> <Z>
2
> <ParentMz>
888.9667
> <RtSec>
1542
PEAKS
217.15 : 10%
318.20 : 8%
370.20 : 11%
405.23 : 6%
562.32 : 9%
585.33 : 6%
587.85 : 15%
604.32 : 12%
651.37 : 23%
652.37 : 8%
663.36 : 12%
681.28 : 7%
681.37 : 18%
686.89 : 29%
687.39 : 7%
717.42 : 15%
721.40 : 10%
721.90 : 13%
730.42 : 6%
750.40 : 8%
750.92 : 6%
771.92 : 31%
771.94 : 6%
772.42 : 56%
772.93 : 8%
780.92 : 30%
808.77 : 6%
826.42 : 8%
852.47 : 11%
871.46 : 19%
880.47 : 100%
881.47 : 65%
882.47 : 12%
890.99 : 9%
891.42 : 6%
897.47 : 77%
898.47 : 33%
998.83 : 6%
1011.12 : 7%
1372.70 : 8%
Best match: FSRVQVYPPVGAASTPT 99%
Formula: C81H125N21O24
Precursor mass error: -1.0 ppm
Cleavages seen: 8 of 16
Species: Homo sapiens
Observed mass: 1775.919 Da
Fragment annotation:
| m/z | ion |
|---|---|
| 217.15 | y2 or b2-H2O |
| 318.20 | y3 |
| 405.23 | y4 |
| 604.32 | y7 |
| 651.37 | b12++ |
| 686.89 | b13++ |
| 717.42 | b6 |
| 721.40 | b14-H2O++ |
| 730.42 | b14++ |
| 771.92 | y15++ |
| 780.92 | b15++ |
| 852.47 | a7 |
| 897.47 | y10 |
| 898.47 | y10 isotope |
| 1372.70 | b13 |

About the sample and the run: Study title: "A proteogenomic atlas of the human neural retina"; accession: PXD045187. The sample analysed here came from Homo sapiens. Experimental condition: material: neural retina; clinical group: healthy (no visual impairment). Digestion enzyme: chymotrypsin. Analysis was carried out on timsTOF Pro 2. Fragment masses are of low resolution, good to about 0.5 m/z.